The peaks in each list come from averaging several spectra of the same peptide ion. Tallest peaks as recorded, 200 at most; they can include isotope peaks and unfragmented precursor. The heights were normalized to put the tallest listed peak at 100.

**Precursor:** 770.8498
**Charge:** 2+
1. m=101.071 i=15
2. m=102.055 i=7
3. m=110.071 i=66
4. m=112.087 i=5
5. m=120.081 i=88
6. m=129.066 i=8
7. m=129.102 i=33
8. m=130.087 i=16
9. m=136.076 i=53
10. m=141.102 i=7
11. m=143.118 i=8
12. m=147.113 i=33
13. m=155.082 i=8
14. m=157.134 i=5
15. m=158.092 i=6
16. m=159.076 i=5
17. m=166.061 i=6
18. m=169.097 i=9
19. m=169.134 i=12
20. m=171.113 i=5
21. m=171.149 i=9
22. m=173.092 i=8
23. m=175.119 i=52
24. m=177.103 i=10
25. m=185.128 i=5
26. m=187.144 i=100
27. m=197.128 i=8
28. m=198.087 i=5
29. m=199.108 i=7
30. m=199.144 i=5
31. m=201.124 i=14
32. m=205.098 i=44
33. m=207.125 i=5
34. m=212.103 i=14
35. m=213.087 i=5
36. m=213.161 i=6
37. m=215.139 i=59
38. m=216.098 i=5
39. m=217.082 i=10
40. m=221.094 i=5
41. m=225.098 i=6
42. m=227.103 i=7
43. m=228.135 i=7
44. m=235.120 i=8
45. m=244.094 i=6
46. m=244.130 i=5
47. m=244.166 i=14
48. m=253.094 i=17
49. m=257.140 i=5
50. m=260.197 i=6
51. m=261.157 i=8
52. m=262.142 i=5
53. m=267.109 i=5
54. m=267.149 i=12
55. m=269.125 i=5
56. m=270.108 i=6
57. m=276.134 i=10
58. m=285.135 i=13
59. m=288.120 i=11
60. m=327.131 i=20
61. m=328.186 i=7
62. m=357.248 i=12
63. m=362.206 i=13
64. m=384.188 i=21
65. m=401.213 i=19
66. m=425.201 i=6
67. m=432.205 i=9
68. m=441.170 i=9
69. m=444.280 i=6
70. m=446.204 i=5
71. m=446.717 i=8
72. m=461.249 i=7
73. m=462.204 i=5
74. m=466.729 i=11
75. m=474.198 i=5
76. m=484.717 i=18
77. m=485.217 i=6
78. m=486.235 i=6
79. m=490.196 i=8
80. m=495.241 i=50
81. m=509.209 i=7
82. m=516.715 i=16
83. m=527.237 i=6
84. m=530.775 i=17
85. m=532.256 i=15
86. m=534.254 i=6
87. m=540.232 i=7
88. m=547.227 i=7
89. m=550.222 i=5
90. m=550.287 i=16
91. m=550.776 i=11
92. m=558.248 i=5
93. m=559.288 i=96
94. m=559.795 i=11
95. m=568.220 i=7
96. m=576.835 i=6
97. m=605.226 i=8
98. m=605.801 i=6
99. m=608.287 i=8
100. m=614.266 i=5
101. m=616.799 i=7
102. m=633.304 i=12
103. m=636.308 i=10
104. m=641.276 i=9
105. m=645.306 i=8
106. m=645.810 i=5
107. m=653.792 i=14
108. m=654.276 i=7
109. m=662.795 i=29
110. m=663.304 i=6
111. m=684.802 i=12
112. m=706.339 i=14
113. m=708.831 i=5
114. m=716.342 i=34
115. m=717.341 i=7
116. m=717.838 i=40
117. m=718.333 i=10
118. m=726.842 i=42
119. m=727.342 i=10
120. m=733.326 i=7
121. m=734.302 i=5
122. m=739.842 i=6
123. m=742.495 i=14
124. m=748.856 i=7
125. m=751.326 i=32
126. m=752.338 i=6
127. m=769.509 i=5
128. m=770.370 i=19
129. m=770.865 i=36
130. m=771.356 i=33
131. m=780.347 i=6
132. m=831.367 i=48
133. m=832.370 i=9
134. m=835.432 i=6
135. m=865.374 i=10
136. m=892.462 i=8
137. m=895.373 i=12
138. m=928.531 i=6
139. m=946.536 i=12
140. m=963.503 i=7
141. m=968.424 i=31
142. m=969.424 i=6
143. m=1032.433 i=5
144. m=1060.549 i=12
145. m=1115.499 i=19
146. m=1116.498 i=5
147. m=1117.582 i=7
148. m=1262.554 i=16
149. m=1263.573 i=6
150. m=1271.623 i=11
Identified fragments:
- y1 +R, 175.12
- y3 +PE, 401.21
- y4 +M, 532.26
- y5 +T, 633.30
- y6 +M(ox), 780.35
- y7 +D, 895.37
- y8 +H, 1032.43
- y8^2+, 516.72
- b2 +TI, 215.14
- b3 +F, 362.21
- y1-NH3, 158.09
- y3-NH3, 384.19
- y6-CH4SO, 716.34
- y7-CH4SO, 831.37
- y8-CH4SO, 968.42
- y8-CH4SO^2+, 484.72
- y9-CH4SO, 1115.50
- y10-CH4SO, 1262.55
- b2-H2O, 197.13
- a2, 187.14
- int. FFH, 432.21
- int. FFHD, 547.23
- immonium E, 102.06
- immonium H, 110.07
- immonium R-NH3, 112.09
- immonium F, 120.08
- y8-CH4SO^2+ 13C, 485.22
- y6-CH4SO 13C, 717.34
- y7-CH4SO 13C, 832.37
- y8-CH4SO 13C, 969.42
- y9-CH4SO 13C, 1116.50
- y10-CH4SO 13C, 1263.57
Putative IDs:
1. TIFFHDM(ox)TMPER (99%)
Monoisotopic mass: 1539.6850 Da
Bonds covered: 9 of 11
Organism: Escherichia coli

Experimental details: Species of origin: Escherichia coli. Fragmented by HCD.